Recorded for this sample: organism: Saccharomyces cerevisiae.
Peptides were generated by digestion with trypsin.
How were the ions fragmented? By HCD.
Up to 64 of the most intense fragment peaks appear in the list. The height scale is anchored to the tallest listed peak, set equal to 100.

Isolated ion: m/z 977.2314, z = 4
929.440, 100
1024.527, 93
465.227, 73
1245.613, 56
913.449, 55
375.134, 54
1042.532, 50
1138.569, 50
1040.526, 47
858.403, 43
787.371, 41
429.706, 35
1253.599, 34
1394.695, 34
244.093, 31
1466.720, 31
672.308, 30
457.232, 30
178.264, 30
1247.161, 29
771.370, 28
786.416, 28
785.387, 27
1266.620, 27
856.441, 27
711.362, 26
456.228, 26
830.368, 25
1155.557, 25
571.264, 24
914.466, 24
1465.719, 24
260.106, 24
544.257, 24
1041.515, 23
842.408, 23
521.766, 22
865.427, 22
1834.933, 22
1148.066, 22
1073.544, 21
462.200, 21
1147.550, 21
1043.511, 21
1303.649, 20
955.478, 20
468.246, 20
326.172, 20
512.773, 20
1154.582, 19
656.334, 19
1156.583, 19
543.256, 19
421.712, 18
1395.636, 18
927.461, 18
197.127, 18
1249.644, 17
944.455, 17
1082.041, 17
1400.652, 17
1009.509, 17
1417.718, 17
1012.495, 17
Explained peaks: 544.257 y4+; 672.308 y5+ +Q; 785.387 y6+ +L; 856.441 y7+ +A; 927.461 y8+ +A; 1024.527 y9+ +P; 512.773 y9++; 1138.569 y10+ +N; 1266.620 y11+ +Q; 1394.695 y12+ +Q; 1465.719 y13+ +A; 1834.933 y16+ +LQQ; 1082.041 y19++ +QSI; 1147.550 y20++ +M; 1245.613 y22++ +PV; 955.478 y25+++ +MQD; 1040.526 y28+++ +AAI; 1073.544 y29+++ +V; 462.200 b4+; 787.371 b7+ +PEV; 858.403 b8+ +A; 429.706 b8++; 929.440 b9+ +A; 465.227 b9++; 1042.532 b10+ +I; 521.766 b10++; 1009.509 y18-NH3++; 1155.557 b11-H2O+; 1148.066 b21-H2O++; 197.127 int(PV); 244.093 int(QD); 260.106 int(MQ); 326.172 int(PEV); 375.134 int(MQD); 456.228 int(PVMQ); 468.246 int(PEVAA); 1466.720 y13+ isotope
Top candidate: AM[+15.9949]KDPEVAAIMQDPVMQSILQQAQQNPAALQEHMK
Match confidence: secure
Formula: C165H273N47O54S4
Intensity explained: 66%
Bonds covered: 20 of 34
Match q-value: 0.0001
Neutral mass: 3904.896 Da
Stretches of unproven order: A1-D4, P5-E6, M11-D13, P14-V15, Q17-I19, L20-Q22, E32-K35